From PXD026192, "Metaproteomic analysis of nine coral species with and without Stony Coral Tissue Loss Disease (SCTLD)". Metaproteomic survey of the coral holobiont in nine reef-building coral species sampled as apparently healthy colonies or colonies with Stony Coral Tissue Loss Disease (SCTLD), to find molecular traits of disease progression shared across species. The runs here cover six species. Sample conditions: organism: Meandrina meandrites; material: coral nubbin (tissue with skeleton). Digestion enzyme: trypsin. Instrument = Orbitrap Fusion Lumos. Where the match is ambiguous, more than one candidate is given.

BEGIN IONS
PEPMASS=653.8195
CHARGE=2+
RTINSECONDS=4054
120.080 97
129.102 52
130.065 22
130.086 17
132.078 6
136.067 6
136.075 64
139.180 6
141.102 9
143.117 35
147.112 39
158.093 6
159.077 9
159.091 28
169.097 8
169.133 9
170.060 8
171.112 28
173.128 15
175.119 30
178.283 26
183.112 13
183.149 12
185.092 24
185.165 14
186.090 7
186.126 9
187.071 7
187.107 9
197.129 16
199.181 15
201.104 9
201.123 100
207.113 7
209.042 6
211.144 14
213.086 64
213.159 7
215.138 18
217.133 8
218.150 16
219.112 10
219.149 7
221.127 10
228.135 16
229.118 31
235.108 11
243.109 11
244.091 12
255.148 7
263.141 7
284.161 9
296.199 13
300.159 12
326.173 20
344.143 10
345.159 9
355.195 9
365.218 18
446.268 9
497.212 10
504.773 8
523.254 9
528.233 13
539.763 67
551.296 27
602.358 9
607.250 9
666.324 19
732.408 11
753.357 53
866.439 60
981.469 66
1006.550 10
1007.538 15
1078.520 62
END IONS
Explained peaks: 120.080 [F immonium], 129.102 [y1-H2O], 130.086 [y1-NH3], 147.112 [y1], 159.091 [W immonium], 183.149 [int LP-CO], 185.092 [int PD-CO], 201.123 [a2], 211.144 [int LP], 213.086 [int PD], 218.150 [y2], 219.112 [int FA], 229.118 [b2], 326.173 [b3], 365.218 [y3], 528.233 [int PDISD], 539.763 [y9^2], 551.296 [y4], 666.324 [y5], 753.357 [y6], 866.439 [y7], 981.469 [y8], 1078.520 [y9]
Peptide call: DLPDISDWFAK
Match confidence: 0.99
PTMs: none
Monoisotopic mass: 1305.6241 Da
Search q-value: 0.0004
Neutral mass: 1305.624 Da
Order not shown by the fragments: D1-L2